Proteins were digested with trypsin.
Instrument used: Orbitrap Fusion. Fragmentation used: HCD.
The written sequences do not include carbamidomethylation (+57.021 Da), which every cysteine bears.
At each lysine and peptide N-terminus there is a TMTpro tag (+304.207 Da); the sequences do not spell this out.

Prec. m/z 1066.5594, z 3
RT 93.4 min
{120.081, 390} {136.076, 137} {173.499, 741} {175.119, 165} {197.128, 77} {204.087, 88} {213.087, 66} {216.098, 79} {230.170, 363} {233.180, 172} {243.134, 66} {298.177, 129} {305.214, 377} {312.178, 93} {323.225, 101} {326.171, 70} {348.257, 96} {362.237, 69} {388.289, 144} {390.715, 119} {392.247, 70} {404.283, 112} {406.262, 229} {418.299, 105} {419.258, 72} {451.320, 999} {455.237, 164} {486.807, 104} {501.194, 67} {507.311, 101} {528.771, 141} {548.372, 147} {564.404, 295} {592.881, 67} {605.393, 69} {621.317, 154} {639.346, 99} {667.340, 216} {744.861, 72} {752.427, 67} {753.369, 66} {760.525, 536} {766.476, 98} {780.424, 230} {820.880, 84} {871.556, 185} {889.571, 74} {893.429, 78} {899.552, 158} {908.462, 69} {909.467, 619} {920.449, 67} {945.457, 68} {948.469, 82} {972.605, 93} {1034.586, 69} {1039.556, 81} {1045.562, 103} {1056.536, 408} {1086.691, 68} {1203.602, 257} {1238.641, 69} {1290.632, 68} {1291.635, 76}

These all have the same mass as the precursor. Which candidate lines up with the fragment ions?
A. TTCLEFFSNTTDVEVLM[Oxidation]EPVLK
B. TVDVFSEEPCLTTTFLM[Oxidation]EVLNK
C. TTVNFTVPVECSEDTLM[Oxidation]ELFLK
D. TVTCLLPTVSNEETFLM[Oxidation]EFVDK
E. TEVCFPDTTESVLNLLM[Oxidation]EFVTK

Candidate A.

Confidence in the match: 99%
Peak assignments: y1+ 451.320, y2+ 564.404, y4+ 760.525, y5+ 889.571, b1+ 406.262, b2+ 507.311, b3+ 667.340, b4+ 780.424, b5+ 909.467, b6+ 1056.536, b7+ 1203.602, b8+ 1290.632, y5-H2O+ 871.556, y6-CH4SO+ 972.605, a3+ 639.346, a4+ 752.427, internal PV 197.128, internal NT 216.098, internal LE 243.134, internal EPV 326.171, imm F 120.081, whole tag 305.214, b8+ 13C 1291.635